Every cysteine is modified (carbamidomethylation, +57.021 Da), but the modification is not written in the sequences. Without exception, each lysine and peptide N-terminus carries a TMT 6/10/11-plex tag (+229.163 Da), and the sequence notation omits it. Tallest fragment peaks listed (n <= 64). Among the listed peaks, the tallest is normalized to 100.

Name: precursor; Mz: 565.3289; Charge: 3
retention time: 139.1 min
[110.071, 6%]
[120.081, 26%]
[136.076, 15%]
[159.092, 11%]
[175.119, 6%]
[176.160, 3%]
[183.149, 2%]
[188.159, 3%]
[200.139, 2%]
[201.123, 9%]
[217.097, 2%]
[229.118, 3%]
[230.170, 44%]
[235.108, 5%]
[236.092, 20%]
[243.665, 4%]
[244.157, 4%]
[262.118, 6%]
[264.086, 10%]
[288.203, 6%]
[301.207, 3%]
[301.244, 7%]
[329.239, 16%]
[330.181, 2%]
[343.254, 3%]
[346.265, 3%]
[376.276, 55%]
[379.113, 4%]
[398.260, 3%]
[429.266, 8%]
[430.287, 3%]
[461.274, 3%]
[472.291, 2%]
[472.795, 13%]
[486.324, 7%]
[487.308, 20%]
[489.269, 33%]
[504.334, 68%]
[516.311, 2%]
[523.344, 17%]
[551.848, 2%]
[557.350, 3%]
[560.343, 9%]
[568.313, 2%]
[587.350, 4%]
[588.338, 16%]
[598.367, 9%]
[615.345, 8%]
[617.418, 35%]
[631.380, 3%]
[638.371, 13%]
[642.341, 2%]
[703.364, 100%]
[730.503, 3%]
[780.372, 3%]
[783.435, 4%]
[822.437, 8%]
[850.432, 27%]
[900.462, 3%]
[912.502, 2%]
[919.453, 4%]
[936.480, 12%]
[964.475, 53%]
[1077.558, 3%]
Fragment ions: {"703.36": "b4", "504.33": "y2", "376.28": "y1", "964.48": "b6", "230.17": "whole tag", "617.42": "y3", "489.27": "b2", "850.43": "b5", "120.08": "imm F", "487.31": "y2-NH3", "329.24": "b1", "588.34": "b3", "936.48": "a6", "560.34": "a3", "822.44": "a5", "486.32": "y2-H2O", "301.24": "a1", "262.12": "FN internal", "244.16": "y2-NH3++", "730.50": "y4", "461.27": "a2", "1077.56": "b7"}
Best match: VCVDFNIIQK
P(correct): 99%
Theoretical neutral mass: 1692.9639 Da
Precursor error: +0.6 ppm
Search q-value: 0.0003
Source protein: Isoleucine--tRNA ligase, cytoplasmic (IARS1, A0A8D0NUF4)
Taxon: Sus scrofa
Order not fixed by the main ion series: none

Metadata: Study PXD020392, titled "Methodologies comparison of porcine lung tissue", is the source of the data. The sample was taken from Sus scrofa domesticus. Sample conditions: material: lung tissue; tmt mix: control and hydrogen sulfide inhalation lung samples; fraction: fraction 4. The proteins underwent trypsin digestion. Tandem mass spectra were obtained on Orbitrap Fusion Lumos by means of HCD fragmentation.